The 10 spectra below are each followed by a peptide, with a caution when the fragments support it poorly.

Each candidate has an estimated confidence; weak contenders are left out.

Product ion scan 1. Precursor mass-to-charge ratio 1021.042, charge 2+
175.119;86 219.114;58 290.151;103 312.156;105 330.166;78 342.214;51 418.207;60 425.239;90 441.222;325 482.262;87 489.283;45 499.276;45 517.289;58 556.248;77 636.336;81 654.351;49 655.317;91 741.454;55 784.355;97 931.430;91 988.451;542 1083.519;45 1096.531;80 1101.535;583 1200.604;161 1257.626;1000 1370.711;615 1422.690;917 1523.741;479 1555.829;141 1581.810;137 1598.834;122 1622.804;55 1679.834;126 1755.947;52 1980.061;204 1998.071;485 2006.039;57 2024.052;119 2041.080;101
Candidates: {"ELSLGK[+43.0058]LGVLGFEVDHER": "90%"}
Molecular formula: C90H145N25O29
Explained intensity: 58%
Backbone bonds with an ion: 13 of 17
Measured neutral mass: 2040.069 Da
Identified fragments: y1 175.119 | y3 441.222 | y4 556.248 | y5 655.317 | y6 784.355 | y7 931.430 | y8 988.451 | y9 1101.535 | y10 1200.604 | y11 1257.626 | y12 1370.711 | y14 1598.834 | b3 330.166 | y9-H2O 1083.519 | y14-NH3 1581.810 | b3-H2O 312.156 | b4-H2O 425.239 | b5-H2O 482.262 | b6-NH3 654.351 | parent 2041.080 | internal-LGK[+43.0058] 342.214

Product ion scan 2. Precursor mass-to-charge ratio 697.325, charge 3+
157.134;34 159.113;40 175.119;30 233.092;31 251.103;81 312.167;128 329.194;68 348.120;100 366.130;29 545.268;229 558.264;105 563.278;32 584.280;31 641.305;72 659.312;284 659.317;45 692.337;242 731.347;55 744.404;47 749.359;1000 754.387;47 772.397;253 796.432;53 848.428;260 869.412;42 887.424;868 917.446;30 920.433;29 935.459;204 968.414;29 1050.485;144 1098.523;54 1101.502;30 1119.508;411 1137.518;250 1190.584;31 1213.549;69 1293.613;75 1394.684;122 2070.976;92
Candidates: unknown
Measured neutral mass: 2088.953 Da

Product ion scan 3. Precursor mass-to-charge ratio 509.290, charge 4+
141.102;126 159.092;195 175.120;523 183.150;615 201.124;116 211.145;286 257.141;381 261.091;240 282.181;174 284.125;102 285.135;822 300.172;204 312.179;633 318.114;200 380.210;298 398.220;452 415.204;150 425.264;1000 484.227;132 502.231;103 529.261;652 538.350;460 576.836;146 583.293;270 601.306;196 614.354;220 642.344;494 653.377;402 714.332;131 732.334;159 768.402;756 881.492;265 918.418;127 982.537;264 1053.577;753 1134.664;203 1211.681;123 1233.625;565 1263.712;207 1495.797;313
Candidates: {"HFLMIKPIATLDDILHR with an M+1 precursor": "99%"}
Molecular formula: C94H153N25O23S
Explained intensity: 77%
Backbone bonds with an ion: 14 of 16
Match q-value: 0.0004
Measured neutral mass: 2033.131 Da (M+1 peak)
Identified fragments: y1 175.120 | y2 312.179 | y3 425.264 | y4 538.350 | y5 653.377 | y6 768.402 | y7 881.492 | y8 982.537 | y9 1053.577 | y11 1263.712 | b2 285.135 | b3 398.220 | b4 529.261 | b5 642.344 | b10^2+ 576.836 | b13 1495.797 | b3-H2O 380.210 | b10-H2O 1134.664 | a2 257.141 | a5 614.354 | internal-PI-CO 183.150 | internal-PI 211.145 | internal-PIA 282.181

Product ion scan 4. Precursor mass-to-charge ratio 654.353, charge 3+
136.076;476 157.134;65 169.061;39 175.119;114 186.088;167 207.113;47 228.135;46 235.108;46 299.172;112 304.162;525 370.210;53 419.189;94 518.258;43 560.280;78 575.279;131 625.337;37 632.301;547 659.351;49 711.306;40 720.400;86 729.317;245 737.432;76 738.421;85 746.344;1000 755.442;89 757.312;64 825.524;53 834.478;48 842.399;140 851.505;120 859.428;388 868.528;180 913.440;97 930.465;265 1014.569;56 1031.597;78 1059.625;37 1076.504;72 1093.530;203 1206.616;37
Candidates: {"ANLAK[+43.0058]TLLYAINGGVDER": "90%"}
Molecular formula: C85H141N25O28
Explained intensity: 91%
Backbone bonds with an ion: 14 of 17
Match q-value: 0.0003
Source protein: Formate acetyltransferase (pflB, A0A7H8UCN3)
Measured neutral mass: 1960.037 Da
Identified fragments: y1 175.119 | y2 304.162 | y3 419.189 | y4 518.258 | y5 575.279 | y6 632.301 | y7 746.344 | y8 859.428 | y9 930.465 | y10 1093.530 | y11 1206.616 | b2 186.088 | b3 299.172 | b4 370.210 | b7 755.442 | b8 868.528 | b9 1031.597 | y7-NH3 729.317 | y8-NH3 842.399 | y9-NH3 913.440 | y10-NH3 1076.504 | b2-NH3 169.061 | b6-NH3 625.337 | b7-H2O 737.432 | b7-NH3 738.421 | b8-NH3 851.505 | b9-NH3 1014.569 | internal-YA-CO 207.113 | internal-NL 228.135 | internal-YA 235.108 | imm. Y 136.076

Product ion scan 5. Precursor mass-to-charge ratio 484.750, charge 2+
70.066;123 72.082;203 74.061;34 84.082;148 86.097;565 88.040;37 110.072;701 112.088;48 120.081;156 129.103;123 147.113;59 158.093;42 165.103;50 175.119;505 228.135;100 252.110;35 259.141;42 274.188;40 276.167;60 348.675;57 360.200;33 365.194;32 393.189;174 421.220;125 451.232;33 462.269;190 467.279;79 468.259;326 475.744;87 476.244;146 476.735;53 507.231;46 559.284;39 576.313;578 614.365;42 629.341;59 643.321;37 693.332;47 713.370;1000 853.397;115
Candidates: {"[+27.9949]-GGIHNSVTR": "80%"}
Measured neutral mass: 967.485 Da
Identified fragments: y1 175.119 | y2 276.167 | y4 462.269 | y5 576.313 | y6 713.370 | b4 393.189 | b5 507.231 | b7 693.332 | y1-NH3 158.093 | y2-NH3 259.141 | y5-NH3 559.284 | y6-NH3^2+ 348.675 | a3 228.135 | a4 365.194 | parent-H2O^2+ 475.744 | internal-HN 252.110 | imm. V 72.082 | imm. T 74.061 | imm. L/I 86.097 | imm. H 110.072 | imm. R-NH3 112.088

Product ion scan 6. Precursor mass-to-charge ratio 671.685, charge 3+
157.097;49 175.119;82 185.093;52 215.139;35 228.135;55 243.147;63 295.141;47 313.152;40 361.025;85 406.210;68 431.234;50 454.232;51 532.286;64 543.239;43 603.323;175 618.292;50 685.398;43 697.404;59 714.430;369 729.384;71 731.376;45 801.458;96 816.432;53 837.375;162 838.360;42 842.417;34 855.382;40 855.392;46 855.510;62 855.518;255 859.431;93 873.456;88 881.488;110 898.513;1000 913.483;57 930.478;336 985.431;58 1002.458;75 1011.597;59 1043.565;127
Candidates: {"INAEDPNTFLPSPGK[+43.0058]ITR": "40%"}
Measured neutral mass: 2012.033 Da
Identified fragments: y1 175.119 | y6 714.430 | y7 801.458 | y8 898.513 | y9 1011.597 | b2 228.135 | b5 543.239 | b8 855.382 | b9 1002.458 | y6-NH3 697.404 | y8-NH3 881.488 | b8-H2O 837.375 | b8-NH3 838.360 | b9-NH3 985.431 | internal-PS-CO 157.097 | internal-PS 185.093 | internal-IT 215.139 | internal-PNT-H2O 295.141 | internal-PNT 313.152

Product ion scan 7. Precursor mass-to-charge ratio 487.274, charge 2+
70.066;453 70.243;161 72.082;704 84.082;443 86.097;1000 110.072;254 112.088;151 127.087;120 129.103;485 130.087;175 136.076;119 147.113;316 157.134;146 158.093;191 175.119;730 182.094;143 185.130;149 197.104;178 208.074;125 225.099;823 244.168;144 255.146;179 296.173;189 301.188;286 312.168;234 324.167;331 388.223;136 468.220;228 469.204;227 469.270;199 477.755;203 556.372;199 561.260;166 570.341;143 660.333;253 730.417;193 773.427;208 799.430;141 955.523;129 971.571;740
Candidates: {"SREALELR": "45%"}
Measured neutral mass: 972.533 Da
Identified fragments: y1 175.119 | y5^2+ 301.188 | y6 730.417 | b7 799.430 | y1-NH3 158.093 | imm. L/I 86.097 | imm. R-NH3 112.088

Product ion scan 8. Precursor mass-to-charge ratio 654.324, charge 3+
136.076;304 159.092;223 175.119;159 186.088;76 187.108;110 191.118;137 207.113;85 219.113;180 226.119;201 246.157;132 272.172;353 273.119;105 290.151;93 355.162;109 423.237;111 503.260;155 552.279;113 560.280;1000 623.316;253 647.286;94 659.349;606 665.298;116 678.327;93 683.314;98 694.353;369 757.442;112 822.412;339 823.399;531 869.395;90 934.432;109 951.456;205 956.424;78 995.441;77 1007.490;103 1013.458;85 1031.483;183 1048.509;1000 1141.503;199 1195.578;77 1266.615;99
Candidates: {"ANKHQDFANRLTEEMR with an M+1 precursor": "70%"}
Measured neutral mass: 1959.950 Da (M+1 peak)
Identified fragments: y1 175.119 | y5 665.298 | y8 1048.509 | y9^2+ 560.280 | y10 1266.615 | b2 186.088 | b5^2+ 290.151 | y5-H2O 647.286 | y8-NH3 1031.483 | b7-H2O 823.399

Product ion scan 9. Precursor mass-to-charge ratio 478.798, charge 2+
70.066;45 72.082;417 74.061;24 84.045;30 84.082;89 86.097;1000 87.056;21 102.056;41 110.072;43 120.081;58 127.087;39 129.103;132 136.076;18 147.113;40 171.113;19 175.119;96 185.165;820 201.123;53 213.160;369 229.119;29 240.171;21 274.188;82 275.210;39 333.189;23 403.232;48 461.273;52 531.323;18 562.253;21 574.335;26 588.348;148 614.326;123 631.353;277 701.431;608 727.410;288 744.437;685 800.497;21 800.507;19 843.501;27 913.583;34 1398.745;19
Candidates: {"LVLGK[+43.0058]EVR": "90%"}
Molecular formula: C42H77N13O12
Explained intensity: 74%
Backbone bonds with an ion: 7 of 7
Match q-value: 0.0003
Measured neutral mass: 955.581 Da
Identified fragments: y1 175.119 | y2 274.188 | y3 403.232 | y4 574.335 | y5 631.353 | y6 744.437 | y7 843.501 | b2 213.160 | y5-NH3 614.326 | y6-NH3 727.410 | a2 185.165 | internal-LG 171.113 | internal-EV-CO 201.123 | internal-EV 229.119 | imm. V 72.082 | imm. E-H2O 84.045 | imm. L/I 86.097 | imm. E 102.056

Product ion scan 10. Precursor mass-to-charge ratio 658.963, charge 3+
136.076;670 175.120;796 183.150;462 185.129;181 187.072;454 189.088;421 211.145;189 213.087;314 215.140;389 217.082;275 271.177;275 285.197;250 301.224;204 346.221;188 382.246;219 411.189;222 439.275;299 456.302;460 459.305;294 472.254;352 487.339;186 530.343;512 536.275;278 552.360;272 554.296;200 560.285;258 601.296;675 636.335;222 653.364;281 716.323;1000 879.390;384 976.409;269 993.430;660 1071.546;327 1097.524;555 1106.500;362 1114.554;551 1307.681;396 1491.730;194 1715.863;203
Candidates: {"ELGEMDDAPDENEALK[+43.0058]R": "40%"}
Measured neutral mass: 1973.867 Da
Identified fragments: y1 175.120 | y2 346.221 | y3 459.305 | y4 530.343 | y9 1114.554 | y9-NH3 1097.524 | b4-H2O 411.189 | a2 215.140

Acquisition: Species: Enterobacter cloacae. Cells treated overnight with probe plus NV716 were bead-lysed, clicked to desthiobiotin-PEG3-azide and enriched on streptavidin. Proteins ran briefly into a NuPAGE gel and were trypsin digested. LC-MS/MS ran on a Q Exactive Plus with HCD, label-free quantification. Proteins were digested with trypsin. Data acquired on Q Exactive Plus. Fragment m/z values are singly charged equivalents where a charge could be assigned, and as recorded otherwise.